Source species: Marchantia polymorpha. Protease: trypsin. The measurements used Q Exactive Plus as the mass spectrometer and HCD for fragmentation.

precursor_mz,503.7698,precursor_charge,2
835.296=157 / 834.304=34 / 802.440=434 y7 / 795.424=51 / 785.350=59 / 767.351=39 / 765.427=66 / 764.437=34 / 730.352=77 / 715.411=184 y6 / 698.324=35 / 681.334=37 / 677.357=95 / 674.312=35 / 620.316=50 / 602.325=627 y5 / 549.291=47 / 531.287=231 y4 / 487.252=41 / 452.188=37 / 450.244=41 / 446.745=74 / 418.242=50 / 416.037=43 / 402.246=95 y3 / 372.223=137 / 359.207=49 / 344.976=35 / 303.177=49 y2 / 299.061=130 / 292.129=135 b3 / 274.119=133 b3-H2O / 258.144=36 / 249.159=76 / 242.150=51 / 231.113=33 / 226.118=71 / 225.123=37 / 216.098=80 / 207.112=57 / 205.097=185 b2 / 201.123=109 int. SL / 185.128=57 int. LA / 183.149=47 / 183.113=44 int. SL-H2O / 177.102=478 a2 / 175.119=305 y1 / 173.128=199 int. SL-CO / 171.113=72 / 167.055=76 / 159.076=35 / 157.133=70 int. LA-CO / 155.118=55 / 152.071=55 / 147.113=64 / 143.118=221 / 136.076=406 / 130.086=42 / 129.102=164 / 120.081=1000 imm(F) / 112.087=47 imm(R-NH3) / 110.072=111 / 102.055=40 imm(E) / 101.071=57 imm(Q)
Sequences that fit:
1. GFSLAEVQR [secure, 99%]
Modifications: none; Formula: C44H71N13O14; Monoisotopic mass: 1005.5243 Da; Mass error: +0.7 ppm; Share of listed intensity explained: 58%; Cleavages seen: 7 of 8; Order taken from the database: G1-F2